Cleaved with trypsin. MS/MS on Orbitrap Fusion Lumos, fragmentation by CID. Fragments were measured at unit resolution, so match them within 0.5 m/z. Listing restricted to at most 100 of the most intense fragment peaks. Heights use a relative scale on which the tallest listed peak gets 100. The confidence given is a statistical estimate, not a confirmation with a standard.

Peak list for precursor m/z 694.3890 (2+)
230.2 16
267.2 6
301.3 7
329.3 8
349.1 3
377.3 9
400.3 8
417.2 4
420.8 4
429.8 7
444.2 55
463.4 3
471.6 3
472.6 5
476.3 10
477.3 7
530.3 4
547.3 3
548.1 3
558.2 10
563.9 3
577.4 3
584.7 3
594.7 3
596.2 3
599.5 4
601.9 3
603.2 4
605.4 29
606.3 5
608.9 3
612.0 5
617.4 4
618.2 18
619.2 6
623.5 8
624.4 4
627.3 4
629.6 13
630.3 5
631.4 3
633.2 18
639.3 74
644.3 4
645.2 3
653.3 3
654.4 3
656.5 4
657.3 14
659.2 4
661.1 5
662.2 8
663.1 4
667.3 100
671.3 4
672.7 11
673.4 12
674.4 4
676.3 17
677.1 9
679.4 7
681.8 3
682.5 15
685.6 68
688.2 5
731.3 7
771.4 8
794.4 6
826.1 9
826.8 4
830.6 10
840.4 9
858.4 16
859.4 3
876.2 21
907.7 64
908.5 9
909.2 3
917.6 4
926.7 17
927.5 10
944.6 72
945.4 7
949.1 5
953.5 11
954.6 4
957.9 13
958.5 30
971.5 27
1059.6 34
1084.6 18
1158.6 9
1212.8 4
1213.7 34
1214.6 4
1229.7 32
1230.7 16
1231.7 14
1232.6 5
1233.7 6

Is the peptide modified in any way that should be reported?
Yes: a TMT 6/10/11-plex tag on the N-terminus.

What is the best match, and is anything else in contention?
(tmt)-VDNVNSIIER, probability 0.99

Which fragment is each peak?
{"301.3": "a1", "329.3": "b1", "400.3": "y3-NH3", "417.2": "y3", "444.2": "b2", "558.2": "b3", "617.4": "y5", "639.3": "b4-H2O", "657.3": "b4", "685.6": "parent-H2O^2+", "731.3": "y6", "771.4": "b5", "830.6": "y7", "840.4": "b6-H2O", "858.4": "b6", "859.4": "b6 isotope", "927.5": "y8-NH3", "944.6": "y8", "945.4": "y8 isotope", "953.5": "b7-H2O", "971.5": "b7", "1059.6": "y9", "1084.6": "b8", "1213.7": "b9", "1214.6": "b9 isotope"}